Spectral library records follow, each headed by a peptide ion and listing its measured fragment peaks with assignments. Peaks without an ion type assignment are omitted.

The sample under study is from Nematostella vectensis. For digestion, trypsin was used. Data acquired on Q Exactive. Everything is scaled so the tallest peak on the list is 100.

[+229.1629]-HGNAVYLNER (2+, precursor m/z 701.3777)
1. 112.087 | 5 immonium R-NH3
2. 136.075 | 18 immonium Y
3. 158.092 | 6 y1-NH3+
4. 175.118 | 39 y1+
5. 230.169 | 100 whole tag
6. 339.233 | 12 a1+
7. 367.228 | 18 b1+
8. 401.176 | 7 y3-NH3+
9. 538.291 | 10 b3+
10. 581.333 | 5 a4+
11. 609.328 | 30 b4+
12. 680.403 | 5 a5+
13. 694.349 | 5 y5+
14. 708.396 | 33 b5+
15. 793.417 | 5 y6+
16. 871.459 | 19 b6+
17. 978.496 | 6 y8+
18. 984.543 | 5 b7+
19. 1035.518 | 27 y9+
ID confidence: 0.99